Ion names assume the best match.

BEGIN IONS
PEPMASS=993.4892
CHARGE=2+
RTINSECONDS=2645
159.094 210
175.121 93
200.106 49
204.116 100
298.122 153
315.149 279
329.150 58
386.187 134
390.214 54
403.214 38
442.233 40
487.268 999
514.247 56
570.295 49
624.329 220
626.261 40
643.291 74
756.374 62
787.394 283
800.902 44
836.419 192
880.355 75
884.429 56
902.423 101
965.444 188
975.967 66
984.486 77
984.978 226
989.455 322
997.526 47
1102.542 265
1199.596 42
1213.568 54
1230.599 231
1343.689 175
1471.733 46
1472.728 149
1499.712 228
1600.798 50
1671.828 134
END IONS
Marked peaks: 175.121 y1; 390.214 y3; 487.268 y4; 624.329 y5; 787.394 y6; 902.423 y7; 989.455 y8; 1102.542 y9; 1230.599 y10; 1343.689 y11; 1472.728 y12; 1600.798 y13; 800.902 y13^2; 1671.828 y14; 836.419 y14^2; 315.149 b2; 386.187 b3; 514.247 b4; 643.291 b5; 756.374 b6; 884.429 b7; 997.526 b8; 1499.712 b12; 1213.568 y10-NH3; 298.122 b2-NH3; 626.261 b5-NH3; 984.486 precursor-H2O^2; 984.978 precursor-NH3^2; 200.106 QA internal; 329.150 AQE internal; 442.233 AQEL internal; 159.094 immonium W
First choice: WQAQELQLSDYHPSQR (99%)
Chemical formula: C87H128N26O28; Share of listed intensity explained: 90%; Cleavages seen: 13 of 15; Source protein: DNA topoisomerase 4 subunit A (parC, A0ABP2B3T0); Neutral mass: 1984.964 Da

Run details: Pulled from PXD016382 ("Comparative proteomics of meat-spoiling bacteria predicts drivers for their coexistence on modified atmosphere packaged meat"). Experimental condition: material: bacterial cells; medium: meat simulation medium; time: exponential growth phase. Digestion was done with trypsin. Instrument = Q Exactive HF-X; fragmentation = HCD.